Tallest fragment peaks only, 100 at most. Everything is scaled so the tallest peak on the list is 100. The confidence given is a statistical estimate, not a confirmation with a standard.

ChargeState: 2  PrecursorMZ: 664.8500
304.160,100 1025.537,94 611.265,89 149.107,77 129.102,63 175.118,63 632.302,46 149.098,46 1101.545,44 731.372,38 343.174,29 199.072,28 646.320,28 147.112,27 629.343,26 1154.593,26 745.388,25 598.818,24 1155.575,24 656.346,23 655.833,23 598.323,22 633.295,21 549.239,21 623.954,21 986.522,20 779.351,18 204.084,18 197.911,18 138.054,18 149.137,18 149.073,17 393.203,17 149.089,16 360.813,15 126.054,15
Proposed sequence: ARDQLIGAAEER
Conf.: confident
PTMs: none
Chemical formula: C54H93N19O20
Calculated mass: 1327.6844 Da
Share of listed intensity explained: 43%
Backbone bonds with an ion: 7 of 11
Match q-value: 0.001
Protein: 4Fe-4S dicluster domain-containing protein (WMQ36_04375, A0ABV1D2H3)
Protein positions: 453-464
Taxon: Enterocloster hominis
Stretches of unproven order: Q4-L5, G7-E10
Assigned peaks: {"y(1)": 175.118, "y(2)": 304.160, "y(6)": 632.302, "y(7)": 745.388, "y(9)": 986.522, "y(10)": 1101.545, "y(11)^2": 629.343, "b(3)": 343.174, "b(10)": 1025.537, "b(11)": 1154.593, "p-18^2": 655.833, "p-17^2": 656.346}

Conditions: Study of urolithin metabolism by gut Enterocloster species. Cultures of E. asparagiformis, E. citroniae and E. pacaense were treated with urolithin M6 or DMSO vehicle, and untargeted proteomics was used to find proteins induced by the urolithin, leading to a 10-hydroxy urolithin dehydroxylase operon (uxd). Experimental condition: material: cell lysate; treatment: vehicle (DMSO); time: 4 h. Digest: trypsin. These spectra were measured on Orbitrap Fusion.